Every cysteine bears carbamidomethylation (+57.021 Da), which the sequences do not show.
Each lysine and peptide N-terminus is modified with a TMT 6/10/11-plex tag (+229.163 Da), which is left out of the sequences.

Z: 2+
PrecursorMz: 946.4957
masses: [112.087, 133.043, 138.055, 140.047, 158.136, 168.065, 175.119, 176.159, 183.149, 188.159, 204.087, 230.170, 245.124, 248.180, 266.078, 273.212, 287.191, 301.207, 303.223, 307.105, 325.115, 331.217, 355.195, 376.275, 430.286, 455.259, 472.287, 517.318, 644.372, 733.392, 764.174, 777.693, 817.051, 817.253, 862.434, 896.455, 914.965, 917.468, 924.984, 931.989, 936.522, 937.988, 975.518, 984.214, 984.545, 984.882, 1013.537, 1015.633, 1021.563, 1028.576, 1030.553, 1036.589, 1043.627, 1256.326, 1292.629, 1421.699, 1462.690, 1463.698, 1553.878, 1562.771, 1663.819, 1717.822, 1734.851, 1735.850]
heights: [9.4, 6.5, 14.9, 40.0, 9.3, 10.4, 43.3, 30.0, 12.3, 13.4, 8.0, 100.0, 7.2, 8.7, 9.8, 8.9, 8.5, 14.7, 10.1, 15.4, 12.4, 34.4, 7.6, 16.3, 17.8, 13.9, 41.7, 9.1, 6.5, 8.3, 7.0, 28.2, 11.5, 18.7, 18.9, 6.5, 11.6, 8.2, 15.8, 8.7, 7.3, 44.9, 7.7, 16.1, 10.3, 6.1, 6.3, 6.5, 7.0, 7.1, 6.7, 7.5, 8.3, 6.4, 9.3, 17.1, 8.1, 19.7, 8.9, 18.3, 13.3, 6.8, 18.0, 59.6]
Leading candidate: TVSSEELSATGEPISR
Assignment confidence: 99%
Other contenders: none in contention
Chemical formula: C76[13C]4H135N20[15N]O31; Mass error: +1.6 ppm; Bonds covered: 8 of 15; Protein match: Lethal giant larvae homologue 2 domain-containing protein (NEMVEDRAFT_v1g85009, A7RKR7); Location: 625-640; Taxon: Nematostella vectensis; Peptide ends: one end was not made by the enzyme
Peak identities: y1 175.119 | y4 472.287 | y9 917.468 | y10 1030.553 | y14 1462.690 | b1 331.217 | b2 430.286 | b3 517.318 | b5 733.392 | b6 862.434 | b7 975.518 | y2-NH3 245.124 | y4-NH3 455.259 | a1 303.223 | precursor-NH3++ 937.988 | R-NH3 immonium 112.087 | cleaved tag 230.170

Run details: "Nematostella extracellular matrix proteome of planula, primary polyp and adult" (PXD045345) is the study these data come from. The sample analysed here came from Nematostella vectensis. Sample details: material: decellularized mesoglea (extracellular matrix). The sample was digested using trypsin. Instrument | Q Exactive.